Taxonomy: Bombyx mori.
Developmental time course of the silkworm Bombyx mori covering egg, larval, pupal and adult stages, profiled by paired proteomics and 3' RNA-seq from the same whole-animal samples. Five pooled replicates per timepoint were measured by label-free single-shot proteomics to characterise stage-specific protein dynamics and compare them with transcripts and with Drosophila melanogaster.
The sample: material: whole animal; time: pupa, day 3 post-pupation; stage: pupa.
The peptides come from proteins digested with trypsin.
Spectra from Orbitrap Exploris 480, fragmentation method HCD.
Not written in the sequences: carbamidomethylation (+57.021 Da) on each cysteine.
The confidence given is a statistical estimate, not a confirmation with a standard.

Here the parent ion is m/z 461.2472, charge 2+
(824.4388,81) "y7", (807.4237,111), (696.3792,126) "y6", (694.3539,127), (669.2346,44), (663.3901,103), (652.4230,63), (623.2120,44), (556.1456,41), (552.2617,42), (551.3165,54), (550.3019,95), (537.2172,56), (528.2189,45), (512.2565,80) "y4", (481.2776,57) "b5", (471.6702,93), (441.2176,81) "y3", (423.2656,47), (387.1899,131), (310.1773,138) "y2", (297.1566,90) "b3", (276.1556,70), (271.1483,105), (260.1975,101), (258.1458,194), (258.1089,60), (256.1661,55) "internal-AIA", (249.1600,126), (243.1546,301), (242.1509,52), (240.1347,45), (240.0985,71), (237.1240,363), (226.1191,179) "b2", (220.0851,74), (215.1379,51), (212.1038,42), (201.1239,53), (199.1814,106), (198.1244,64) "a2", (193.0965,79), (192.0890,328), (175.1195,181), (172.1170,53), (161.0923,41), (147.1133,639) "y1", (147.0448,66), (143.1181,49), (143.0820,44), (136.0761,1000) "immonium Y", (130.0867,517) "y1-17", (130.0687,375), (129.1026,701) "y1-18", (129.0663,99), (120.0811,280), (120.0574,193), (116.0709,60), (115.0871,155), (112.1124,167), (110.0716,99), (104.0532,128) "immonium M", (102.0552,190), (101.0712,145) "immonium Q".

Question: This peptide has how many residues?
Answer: 8 residues.

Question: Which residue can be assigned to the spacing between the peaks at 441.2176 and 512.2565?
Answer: Measured gap 71.0389 versus residue mass 71.0371: a match to alanine (A).

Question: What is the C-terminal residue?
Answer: That is lysine (K).

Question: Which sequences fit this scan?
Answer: PQAIAMYK
Estimated confidence: 99%
Other possibilities: none in contention

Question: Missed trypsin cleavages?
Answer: Zero missed sites.

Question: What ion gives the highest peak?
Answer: The peak at m/z 136.0761 is assigned to immonium Y, which represents the immonium ion of tyrosine.

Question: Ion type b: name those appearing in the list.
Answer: b2, b3 and b5.

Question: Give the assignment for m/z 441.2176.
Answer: The peak at m/z 441.2176 belongs to y3, i.e. the last 3 residues (MYK), charge 1+.